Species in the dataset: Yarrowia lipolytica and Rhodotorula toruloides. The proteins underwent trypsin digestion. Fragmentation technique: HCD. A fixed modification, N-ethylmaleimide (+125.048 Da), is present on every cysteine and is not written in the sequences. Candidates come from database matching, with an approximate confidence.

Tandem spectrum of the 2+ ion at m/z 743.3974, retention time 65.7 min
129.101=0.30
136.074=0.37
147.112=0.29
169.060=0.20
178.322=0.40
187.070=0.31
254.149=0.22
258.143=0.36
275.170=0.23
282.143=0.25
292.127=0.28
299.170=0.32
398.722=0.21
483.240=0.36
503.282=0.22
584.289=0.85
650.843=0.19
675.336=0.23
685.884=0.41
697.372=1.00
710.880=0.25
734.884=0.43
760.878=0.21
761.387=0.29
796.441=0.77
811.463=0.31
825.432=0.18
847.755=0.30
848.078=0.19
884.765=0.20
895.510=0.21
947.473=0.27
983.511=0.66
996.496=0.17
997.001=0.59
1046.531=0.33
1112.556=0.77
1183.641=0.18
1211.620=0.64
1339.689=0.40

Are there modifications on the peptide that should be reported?
No reportable modification.

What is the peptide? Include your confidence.
1. DALRELLGDEVQK, probability 99%

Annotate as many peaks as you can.
147.112 -> y1 | 275.170 -> y2 | 503.282 -> y4 | 675.336 -> y6 | 685.884 -> y12++ | 187.070 -> b2 | 811.463 -> b7 | 983.511 -> b9 | 1112.556 -> b10 | 1211.620 -> b11 | 1339.689 -> b12 | 129.101 -> y1-H2O | 258.143 -> y2-NH3 | 169.060 -> b2-H2O | 282.143 -> b3-H2O | 734.884 -> precursor-NH3++

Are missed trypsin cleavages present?
The peptide has 1, after R4.

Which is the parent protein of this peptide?
Phosphotransferase (RHTO0S_05e07668g, A0A061B1D7, Rhodotorula toruloides), residues 457 to 469; number of other genes with the same peptide: 1.

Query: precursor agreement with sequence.
Calculated m/z 743.3990 implies an error of -2.2 ppm.